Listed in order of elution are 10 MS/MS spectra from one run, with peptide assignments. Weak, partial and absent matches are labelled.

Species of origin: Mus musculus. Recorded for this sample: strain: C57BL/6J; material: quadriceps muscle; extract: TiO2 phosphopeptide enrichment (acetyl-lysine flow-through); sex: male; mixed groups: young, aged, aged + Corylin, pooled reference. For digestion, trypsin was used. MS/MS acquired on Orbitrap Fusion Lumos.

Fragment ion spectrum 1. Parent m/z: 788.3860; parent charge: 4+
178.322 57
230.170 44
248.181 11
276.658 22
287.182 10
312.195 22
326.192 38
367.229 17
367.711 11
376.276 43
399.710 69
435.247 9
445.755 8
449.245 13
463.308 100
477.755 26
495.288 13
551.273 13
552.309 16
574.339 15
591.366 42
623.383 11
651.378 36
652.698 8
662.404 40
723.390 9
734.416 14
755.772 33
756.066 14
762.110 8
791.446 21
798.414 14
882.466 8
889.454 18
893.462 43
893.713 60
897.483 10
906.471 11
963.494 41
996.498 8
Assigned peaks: 376.276 = y1 | 463.308 = y2 | 591.366 = y3 | 662.404 = y4 | 791.446 = y5 | 906.471 = y6 | 963.494 = y7 | 367.229 = b1 | 495.288 = b2 | 552.309 = b3 | 276.658 = b3++ | 651.378 = b4 | 326.192 = b4++ | 798.414 = b5 | 399.710 = b5++ | 897.483 = b6 | 449.245 = b6++ | 477.755 = b7++ | 551.273 = b8++ | 574.339 = y3-NH3 | 287.182 = y3-H2O++ | 889.454 = y6-NH3 | 734.416 = b5-CH4SO | 623.383 = a4 | 230.170 = intact tag
Putative peptide: (+229.16)-HQGVM(+15.99)VGM(+15.99)GQK(+229.16)DS(+79.97)YVGDEAQSK(+229.16)
Estimated confidence: 80%
Other possibilities: (+229.16)-HQGVM(+15.99)VGM(+15.99)GQK(+229.16)DSY(+79.97)VGDEAQSK(+229.16) (confidence 20%)
Positional isomers that this scan does not fully resolve.

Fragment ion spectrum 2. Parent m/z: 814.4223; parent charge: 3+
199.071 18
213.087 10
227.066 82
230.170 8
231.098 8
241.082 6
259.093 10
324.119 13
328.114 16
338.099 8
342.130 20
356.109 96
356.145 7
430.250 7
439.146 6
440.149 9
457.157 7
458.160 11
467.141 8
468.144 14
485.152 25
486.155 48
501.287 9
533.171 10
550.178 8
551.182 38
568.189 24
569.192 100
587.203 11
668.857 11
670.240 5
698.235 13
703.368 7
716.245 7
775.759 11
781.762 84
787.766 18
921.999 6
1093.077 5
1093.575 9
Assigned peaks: 430.250 = b2 | 501.287 = b3 | 668.857 = b10++ | 921.999 = y15-H3PO4++ | 703.368 = b11-H3PO4++ | 781.762 = parent-H3PO4+++ | 230.170 = intact tag
Putative peptide: (+229.16)-AEAPPLQREDS(+79.97)GTFSLGK(+229.16)
Estimated confidence: 45%
Other possibilities: (+229.16)-AEAPPLQREDSGTFS(+79.97)LGK(+229.16) (confidence 10%)
Positional isomers that this scan does not fully resolve.

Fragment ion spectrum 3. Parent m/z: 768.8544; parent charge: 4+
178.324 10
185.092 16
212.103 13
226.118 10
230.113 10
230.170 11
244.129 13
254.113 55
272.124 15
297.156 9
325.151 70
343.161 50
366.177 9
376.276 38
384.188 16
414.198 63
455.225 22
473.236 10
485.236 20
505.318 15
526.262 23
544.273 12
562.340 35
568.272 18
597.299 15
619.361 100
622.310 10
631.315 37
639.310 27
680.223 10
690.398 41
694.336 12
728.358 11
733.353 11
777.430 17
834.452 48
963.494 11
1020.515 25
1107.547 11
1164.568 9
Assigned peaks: 376.276 = y1 | 505.318 = y2 | 562.340 = y3 | 619.361 = y4 | 690.398 = y5 | 777.430 = y6 | 834.452 = y7 | 963.494 = y8 | 1020.515 = y9 | 1107.547 = y10 | 1164.568 = y11 | 631.315 = y12++ | 185.092 = b2 | 272.124 = b3 | 343.161 = b4 | 414.198 = b5 | 485.236 = b6 | 728.358 = b9 | 622.310 = y12-H2O++ | 694.336 = y14-H3PO4++ | 254.113 = b3-H2O | 325.151 = b4-H2O | 568.272 = b7-H2O | 639.310 = b8-H2O | 244.129 = a3 | 212.103 = internal ASA-H2O | 230.113 = internal ASA | 230.170 = intact tag
Putative peptide: (+42.01)-AASAAATAAASAATAASAASGS(+79.97)PGSGEGSAGGEK(+229.16)
Estimated confidence: 55%
Other possibilities: (+42.01)-AASAAATAAAS(+79.97)AATAASAASGSPGSGEGSAGGEK(+229.16) (confidence 20%); (+42.01)-AASAAATAAASAATAAS(+79.97)AASGSPGSGEGSAGGEK(+229.16) (confidence 5%); (+42.01)-AASAAATAAASAATAASAAS(+79.97)GSPGSGEGSAGGEK(+229.16) (confidence 5%)
Positional isomers that this scan does not fully resolve.
Protein's organism: Mus musculus

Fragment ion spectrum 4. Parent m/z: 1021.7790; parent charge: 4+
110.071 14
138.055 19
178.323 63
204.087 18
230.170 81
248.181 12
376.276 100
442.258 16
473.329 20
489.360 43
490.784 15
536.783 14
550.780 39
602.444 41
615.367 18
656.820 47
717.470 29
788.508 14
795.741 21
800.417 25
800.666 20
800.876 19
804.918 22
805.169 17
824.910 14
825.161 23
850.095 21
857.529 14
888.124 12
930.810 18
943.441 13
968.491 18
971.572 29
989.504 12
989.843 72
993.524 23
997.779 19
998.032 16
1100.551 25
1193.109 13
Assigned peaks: 376.276 = y1 | 489.360 = y2 | 602.444 = y3 | 717.470 = y4 | 788.508 = y5 | 1100.551 = b7 | 550.780 = b7++ | 656.820 = b9++ | 857.529 = y6-H3PO4 | 971.572 = y7-H3PO4 | 615.367 = internal ADK(+229.16)A | 230.170 = intact tag
Putative peptide: (+229.16)-QREEQAEPDGTEVADK(+229.16)AAYLQNLNS(+79.97)ADLLK(+229.16)
Estimated confidence: 90%
Molecular formula: C164[13C]12H287N43[15N]3O62P
Theoretical neutral mass: 4083.0770 Da
Mass error: +2.4 ppm
Protein's organism: Mus musculus

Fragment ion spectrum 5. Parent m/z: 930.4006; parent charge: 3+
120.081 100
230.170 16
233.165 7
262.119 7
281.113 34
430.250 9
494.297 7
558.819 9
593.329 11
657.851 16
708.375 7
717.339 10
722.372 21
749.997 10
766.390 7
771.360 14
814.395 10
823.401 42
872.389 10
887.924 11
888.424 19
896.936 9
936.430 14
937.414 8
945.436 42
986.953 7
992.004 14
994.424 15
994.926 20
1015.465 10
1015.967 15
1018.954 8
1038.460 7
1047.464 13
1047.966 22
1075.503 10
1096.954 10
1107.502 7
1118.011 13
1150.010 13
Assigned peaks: 281.113 = y2 | 430.250 = b2 | 494.297 = b5++ | 558.819 = b6++ | 771.360 = b9++ | 872.389 = b11++ | 994.424 = b13++ | 593.329 = b7-H3PO4++ | 657.851 = b8-H3PO4++ | 722.372 = b9-H3PO4++ | 823.401 = b11-H3PO4++ | 887.924 = b12-H3PO4++ | 945.436 = b13-H3PO4++ | 1018.954 = b14-H3PO4++ | 1047.464 = b15-H3PO4++ | 262.119 = internal GFG | 120.081 = imm. F | 230.170 = intact tag | 888.424 = b12-H3PO4++ iso1 | 994.926 = b13++ iso1 | 1047.966 = b15-H3PO4++ iso1
Putative peptide: (+229.16)-AEAK(+229.16)EES(+79.97)EESDEDM(+15.99)GFGLFD
Estimated confidence: 99%
Molecular formula: C109[13C]8H176N23[15N]2O49PS
Theoretical neutral mass: 2788.1716 Da
Mass error: +3.0 ppm
Protein's organism: Mus musculus

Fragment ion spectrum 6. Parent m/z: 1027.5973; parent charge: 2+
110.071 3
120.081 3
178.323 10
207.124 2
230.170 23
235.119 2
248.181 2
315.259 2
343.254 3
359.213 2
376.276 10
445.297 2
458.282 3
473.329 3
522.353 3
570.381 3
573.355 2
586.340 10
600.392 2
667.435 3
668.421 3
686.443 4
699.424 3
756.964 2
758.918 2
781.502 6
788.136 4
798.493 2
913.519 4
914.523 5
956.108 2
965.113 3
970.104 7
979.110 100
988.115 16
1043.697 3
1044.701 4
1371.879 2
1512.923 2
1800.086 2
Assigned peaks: 376.276 = y1 | 343.254 = b1 | 586.340 = b3 | 699.424 = b4 | 798.493 = b5 | 913.519 = b6 | 445.297 = y2-H3PO4 | 573.355 = y3-H3PO4 | 686.443 = y4-H3PO4 | 1043.697 = y5-H3PO4 | 522.353 = y5-H3PO4++ | 315.259 = a1 | 230.170 = intact tag | 1044.701 = y5-H3PO4 iso1
Putative peptide: (+229.16)-LQDLVDK(+229.16)LQS(+79.97)K(+229.16)
Estimated confidence: 98%
Molecular formula: C80[13C]12H160N18[15N]3O28P
Theoretical neutral mass: 2053.1793 Da
Mass error: +0.4 ppm
Protein's organism: Mus musculus

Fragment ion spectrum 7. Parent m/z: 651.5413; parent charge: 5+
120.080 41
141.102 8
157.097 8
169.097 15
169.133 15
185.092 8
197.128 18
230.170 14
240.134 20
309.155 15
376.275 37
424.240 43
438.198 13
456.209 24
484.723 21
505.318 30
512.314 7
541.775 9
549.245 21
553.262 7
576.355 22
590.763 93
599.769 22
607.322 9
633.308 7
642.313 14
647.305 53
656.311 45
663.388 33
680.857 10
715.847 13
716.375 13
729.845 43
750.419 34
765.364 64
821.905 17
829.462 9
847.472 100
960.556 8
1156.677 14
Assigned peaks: 376.275 = y1 | 505.318 = y2 | 576.355 = y3 | 663.388 = y4 | 750.419 = y5 | 847.472 = y6 | 424.240 = y6++ | 960.556 = y7 | 1156.677 = y9 | 484.723 = b7++ | 549.245 = b8++ | 599.769 = b9++ | 656.311 = b10++ | 729.845 = b11++ | 765.364 = b12++ | 821.905 = b13++ | 829.462 = y6-H2O | 512.314 = b3-H2O | 590.763 = b9-H2O++ | 607.322 = b10-H3PO4++ | 647.305 = b10-H2O++ | 680.857 = b11-H3PO4++ | 716.375 = b12-H3PO4++ | 141.102 = internal PA-CO | 157.097 = internal PS-CO | 169.097 = internal PA | 169.133 = internal PV-CO | 185.092 = internal PS | 197.128 = internal PV | 240.134 = internal PAA | 456.209 = internal PAASE | 553.262 = internal PAASEP | 120.080 = imm. F | 230.170 = intact tag
Putative peptide: (+229.16)-RGSGS(+79.97)VDETLFALPAASEPVIPSSAEK(+229.16)
Estimated confidence: 60%
Other possibilities: (+229.16)-RGS(+79.97)GSVDETLFALPAASEPVIPSSAEK(+229.16) (confidence 40%)
Positional isomers that this scan does not fully resolve.
Protein's organism: Mus musculus

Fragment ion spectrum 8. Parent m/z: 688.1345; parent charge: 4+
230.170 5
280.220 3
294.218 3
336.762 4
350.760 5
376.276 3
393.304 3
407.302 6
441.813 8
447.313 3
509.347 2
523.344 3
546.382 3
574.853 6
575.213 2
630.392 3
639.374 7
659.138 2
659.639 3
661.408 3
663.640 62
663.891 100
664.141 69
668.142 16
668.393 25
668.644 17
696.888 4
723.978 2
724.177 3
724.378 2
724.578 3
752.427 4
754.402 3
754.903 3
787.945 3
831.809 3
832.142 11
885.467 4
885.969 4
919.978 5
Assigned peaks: 376.276 = y1 | 447.313 = y2 | 546.382 = y3 | 661.408 = y4 | 574.853 = y8++ | 639.374 = y9++ | 696.888 = y10++ | 754.402 = y11++ | 885.467 = y13++ | 294.218 = b1++ | 350.760 = b2++ | 407.302 = b3++ | 919.978 = y14-H3PO4++ | 441.813 = b4-H3PO4++ | 523.344 = b5-H3PO4++ | 630.392 = b7-H3PO4++ | 752.427 = b9-H3PO4++ | 787.945 = b10-H3PO4++ | 663.640 = parent-H3PO4++++ | 230.170 = intact tag | 663.891 = parent-H3PO4++++ iso1 | 664.141 = parent-H3PO4++++ iso2 | 754.903 = y11++ iso1 | 885.969 = y13++ iso1
Putative peptide: (+229.16)-K(+229.16)LLS(+79.97)YVDDEAFIRDVAK(+229.16)
Estimated confidence: 99%
Molecular formula: C114[13C]12H205N25[15N]3O37P
Theoretical neutral mass: 2748.5072 Da
Mass error: +0.6 ppm

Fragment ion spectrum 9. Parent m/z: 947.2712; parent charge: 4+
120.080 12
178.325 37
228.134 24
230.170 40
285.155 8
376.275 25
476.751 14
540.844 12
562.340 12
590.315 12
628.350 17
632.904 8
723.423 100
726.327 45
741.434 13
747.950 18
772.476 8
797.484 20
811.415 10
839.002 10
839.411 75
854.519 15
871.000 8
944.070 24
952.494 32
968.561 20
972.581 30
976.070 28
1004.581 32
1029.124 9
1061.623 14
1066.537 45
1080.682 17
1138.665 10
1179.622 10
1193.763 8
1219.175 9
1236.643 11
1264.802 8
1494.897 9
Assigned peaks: 376.275 = y1 | 723.423 = y4 | 1080.682 = y5 | 540.844 = y5++ | 1193.763 = y6 | 1264.802 = y7 | 632.904 = y7++ | 1494.897 = y9 | 747.950 = y9++ | 797.484 = y10++ | 871.000 = y11++ | 976.070 = y13++ | 1004.581 = y14++ | 1219.175 = y19++ | 726.327 = b4 | 839.411 = b5 | 952.494 = b6 | 1066.537 = b7 | 1179.622 = b8 | 1236.643 = b9 | 839.002 = y11-CH4SO++ | 944.070 = y13-CH4SO++ | 972.581 = y14-CH4SO++ | 628.350 = b4-H3PO4 | 741.434 = b5-H3PO4 | 854.519 = b6-H3PO4 | 968.561 = b7-H3PO4 | 1138.665 = b9-H3PO4 | 811.415 = a5 | 228.134 = internal IN | 285.155 = internal NIG | 230.170 = intact tag
Putative peptide: (+229.16)-SIT(+79.97)DIINIGIGGSDLGPLM(+15.99)VTEALK(+229.16)PYSK(+229.16)
Estimated confidence: 55%
Other possibilities: (+229.16)-S(+79.97)ITDIINIGIGGSDLGPLM(+15.99)VTEALK(+229.16)PYSK(+229.16) (confidence 45%)
Positional isomers that this scan does not fully resolve.

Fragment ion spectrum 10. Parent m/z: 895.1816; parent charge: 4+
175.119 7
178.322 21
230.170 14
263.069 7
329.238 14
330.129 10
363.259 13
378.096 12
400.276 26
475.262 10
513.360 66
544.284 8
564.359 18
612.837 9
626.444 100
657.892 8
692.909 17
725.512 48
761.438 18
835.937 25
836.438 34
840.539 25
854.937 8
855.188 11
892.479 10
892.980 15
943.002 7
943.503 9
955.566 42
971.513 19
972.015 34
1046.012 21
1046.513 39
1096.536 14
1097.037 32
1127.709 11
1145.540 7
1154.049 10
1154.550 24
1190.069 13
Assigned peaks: 175.119 = y1 | 475.262 = y5 | 329.238 = b1 | 400.276 = b2 | 513.360 = b3 | 626.444 = b4 | 725.512 = b5 | 840.539 = b6 | 955.566 = b7 | 544.284 = y6-H3PO4 | 1127.709 = y9-H3PO4 | 564.359 = y9-H3PO4++ | 692.909 = y12-H3PO4++ | 761.438 = y13-H3PO4++ | 835.937 = y14-H3PO4++ | 892.479 = y15-H3PO4++ | 943.002 = y16-H3PO4++ | 971.513 = y17-H3PO4++ | 1046.012 = y18-H3PO4++ | 1096.536 = y19-H3PO4++ | 1154.049 = y20-H3PO4++ | 263.069 = internal DM(+15.99) | 330.129 = internal VDD | 378.096 = internal DDM(+15.99) | 230.170 = intact tag | 836.438 = y14-H3PO4++ iso1 | 892.980 = y15-H3PO4++ iso1 | 943.503 = y16-H3PO4++ iso1 | 972.015 = y17-H3PO4++ iso1 | 1046.513 = y18-H3PO4++ iso1 | 1097.037 = y19-H3PO4++ iso1 | 1154.550 = y20-H3PO4++ iso1
Putative peptide: (+229.16)-VAILVDDM(+15.99)ADTC(+45.99)GTIC(+45.99)HAADK(+229.16)LLS(+79.97)AGATR
Estimated confidence: 95%
Molecular formula: C140[13C]8H252N37[15N]2O50PS5
Theoretical neutral mass: 3576.6926 Da
Mass error: +1.3 ppm